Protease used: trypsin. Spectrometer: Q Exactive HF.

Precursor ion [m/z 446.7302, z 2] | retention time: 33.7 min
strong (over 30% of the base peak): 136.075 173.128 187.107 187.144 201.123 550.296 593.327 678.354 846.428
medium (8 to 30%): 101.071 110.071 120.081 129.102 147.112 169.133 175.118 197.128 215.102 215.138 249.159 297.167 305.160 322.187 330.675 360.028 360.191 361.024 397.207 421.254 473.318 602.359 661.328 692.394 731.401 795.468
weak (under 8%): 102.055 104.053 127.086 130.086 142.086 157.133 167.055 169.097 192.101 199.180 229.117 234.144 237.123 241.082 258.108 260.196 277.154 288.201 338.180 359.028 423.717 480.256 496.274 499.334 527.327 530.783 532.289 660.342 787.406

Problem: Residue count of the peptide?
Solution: The peptide has 7 residues.

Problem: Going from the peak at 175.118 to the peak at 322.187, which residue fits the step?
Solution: Spacing 147.069 -> phenylalanine (F), residue mass 147.068.

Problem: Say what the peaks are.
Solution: 175.12 is y1 +R | 322.19 is y2 +F | 421.25 is y3 +V | 550.30 is y4 +E | 678.35 is y5 +Q | 215.10 is b2 +DV | 305.16 is y2-17 | 532.29 is y4-18 | 660.34 is y5-18 | 661.33 is y5-17 | 330.68 is y5-18(2+) | 187.11 is a2 | 101.07 is Q immonium | 102.06 is E immonium | 120.08 is F immonium

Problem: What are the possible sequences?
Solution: DVQEVFR, 99%

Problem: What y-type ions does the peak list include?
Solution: y1, y2, y3, y4 and y5.